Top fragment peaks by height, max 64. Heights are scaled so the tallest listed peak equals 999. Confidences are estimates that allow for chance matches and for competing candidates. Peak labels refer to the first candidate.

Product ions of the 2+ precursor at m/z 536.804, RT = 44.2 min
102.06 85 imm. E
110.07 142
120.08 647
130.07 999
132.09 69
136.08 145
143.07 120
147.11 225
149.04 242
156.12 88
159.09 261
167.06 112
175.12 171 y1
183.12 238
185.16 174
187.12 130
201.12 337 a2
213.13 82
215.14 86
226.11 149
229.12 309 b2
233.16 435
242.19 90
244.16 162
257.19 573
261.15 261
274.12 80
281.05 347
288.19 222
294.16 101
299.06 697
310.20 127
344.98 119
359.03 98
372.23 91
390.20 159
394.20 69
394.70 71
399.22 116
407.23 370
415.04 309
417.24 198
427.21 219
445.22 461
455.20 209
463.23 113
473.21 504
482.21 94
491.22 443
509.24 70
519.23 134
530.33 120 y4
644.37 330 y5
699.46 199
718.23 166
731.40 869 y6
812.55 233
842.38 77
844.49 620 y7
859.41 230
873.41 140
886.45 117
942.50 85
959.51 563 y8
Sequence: LDLSNIELR, probability 0.99
PTMs: none
Explained intensity: 22%
Cleavages seen: 6 of 8
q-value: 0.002
Residues the ladder does not order: I6-L8

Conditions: The protein sample was treated with trypsin for digestion.